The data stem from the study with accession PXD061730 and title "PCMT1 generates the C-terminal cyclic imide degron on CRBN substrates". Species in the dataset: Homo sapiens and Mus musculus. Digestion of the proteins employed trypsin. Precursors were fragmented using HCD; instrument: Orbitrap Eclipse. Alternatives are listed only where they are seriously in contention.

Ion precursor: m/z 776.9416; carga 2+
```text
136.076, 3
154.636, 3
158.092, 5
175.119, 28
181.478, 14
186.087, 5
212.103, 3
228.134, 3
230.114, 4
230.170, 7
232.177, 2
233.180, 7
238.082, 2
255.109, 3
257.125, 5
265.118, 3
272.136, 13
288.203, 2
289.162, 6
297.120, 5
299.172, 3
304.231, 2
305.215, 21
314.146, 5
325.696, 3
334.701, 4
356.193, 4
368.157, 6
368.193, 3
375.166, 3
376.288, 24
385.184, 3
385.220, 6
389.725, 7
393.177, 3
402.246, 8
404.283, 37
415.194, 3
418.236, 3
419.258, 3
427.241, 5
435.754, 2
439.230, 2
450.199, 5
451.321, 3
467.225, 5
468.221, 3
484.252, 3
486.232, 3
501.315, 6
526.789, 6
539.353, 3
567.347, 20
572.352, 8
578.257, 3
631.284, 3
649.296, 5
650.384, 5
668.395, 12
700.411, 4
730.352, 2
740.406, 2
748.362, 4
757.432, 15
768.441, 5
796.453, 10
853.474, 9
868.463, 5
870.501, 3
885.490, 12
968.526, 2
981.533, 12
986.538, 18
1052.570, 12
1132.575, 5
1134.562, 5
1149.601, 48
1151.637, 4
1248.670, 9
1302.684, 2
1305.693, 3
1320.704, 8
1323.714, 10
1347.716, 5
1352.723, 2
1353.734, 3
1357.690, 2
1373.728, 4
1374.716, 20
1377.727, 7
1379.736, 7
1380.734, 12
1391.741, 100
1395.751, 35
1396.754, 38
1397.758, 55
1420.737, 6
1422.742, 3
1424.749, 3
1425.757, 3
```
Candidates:
* (+304.21)-VYTQGQAVLNR, probability 0.99
Modified residues: a TMTpro tag on the N-terminus | Theoretical neutral mass: 1551.8694 Da | Matched intensity: 45% | Residues the ladder does not order: none
Matched peaks: {"1149.60": "y10", "404.28": "b1", "175.12": "y1", "376.29": "a1", "305.22": "whole tag", "567.35": "b2", "986.54": "y9", "757.43": "y7", "272.14": "y2-NH3", "1052.57": "b7", "981.53": "b6", "885.49": "y8", "668.40": "b3", "796.45": "b4", "853.47": "b5", "402.25": "y3", "572.35": "y5", "289.16": "y2", "501.32": "y4", "385.22": "y3-NH3", "257.13": "int GQA", "650.38": "b3-H2O", "314.15": "int QGQ", "158.09": "y1-NH3", "1132.58": "y10-NH3", "450.20": "int YTQG", "868.46": "y8-NH3", "1151.64": "b8", "356.19": "int GQAV", "700.41": "y6", "393.18": "int YTQ", "385.18": "int QGQA", "136.08": "imm Y", "375.17": "int YTQ-H2O", "415.19": "int TQGQ", "299.17": "int QAV", "539.35": "a2", "968.53": "y9-H2O", "740.41": "y7-NH3"}